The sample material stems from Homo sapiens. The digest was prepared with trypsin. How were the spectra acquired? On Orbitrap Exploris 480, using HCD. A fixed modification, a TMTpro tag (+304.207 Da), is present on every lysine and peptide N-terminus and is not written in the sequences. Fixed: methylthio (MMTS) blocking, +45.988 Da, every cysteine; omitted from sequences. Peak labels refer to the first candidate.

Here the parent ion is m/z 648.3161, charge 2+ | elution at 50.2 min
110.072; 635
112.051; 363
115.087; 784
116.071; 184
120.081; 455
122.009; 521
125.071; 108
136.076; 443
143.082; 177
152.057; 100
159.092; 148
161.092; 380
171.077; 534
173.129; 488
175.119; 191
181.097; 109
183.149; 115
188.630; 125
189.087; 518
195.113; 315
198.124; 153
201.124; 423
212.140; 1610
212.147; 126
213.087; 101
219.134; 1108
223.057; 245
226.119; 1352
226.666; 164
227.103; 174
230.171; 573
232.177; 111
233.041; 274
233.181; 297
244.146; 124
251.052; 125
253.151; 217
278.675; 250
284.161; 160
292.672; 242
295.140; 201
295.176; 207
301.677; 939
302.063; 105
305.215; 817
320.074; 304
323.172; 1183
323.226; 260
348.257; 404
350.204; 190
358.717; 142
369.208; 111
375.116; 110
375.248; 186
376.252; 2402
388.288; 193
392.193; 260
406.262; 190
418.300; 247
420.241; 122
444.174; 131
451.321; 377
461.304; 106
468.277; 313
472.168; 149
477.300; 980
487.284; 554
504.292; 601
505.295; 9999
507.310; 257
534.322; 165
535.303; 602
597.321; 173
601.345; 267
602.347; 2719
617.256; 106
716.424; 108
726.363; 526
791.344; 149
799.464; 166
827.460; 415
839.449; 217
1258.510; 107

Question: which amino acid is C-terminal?
Residue: leucine or isoleucine (L/I).

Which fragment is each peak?
161.092: int(TS-CO); 171.077: int(TS-H2O); 189.087: int(TS); 195.113: int(PP); 198.124: int(PQ-CO); 201.124: y2-H2O; 219.134: y2; 223.057: int(CT-CO); 226.119: int(PQ); 227.103: int(EP); 233.041: int(CT-H2O); 251.052: int(CT); 305.215: tag ion; 323.172: int(PPQ); 348.257: a1; 375.116: int(PQC); 376.252: b1; 472.168: int(PPQC); 477.300: a2; 487.284: b2-H2O; 505.295: b2; 602.347: b3; 791.344: y7; 799.464: a5; 827.460: b5

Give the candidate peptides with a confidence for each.
AEPPQCTSL (probable)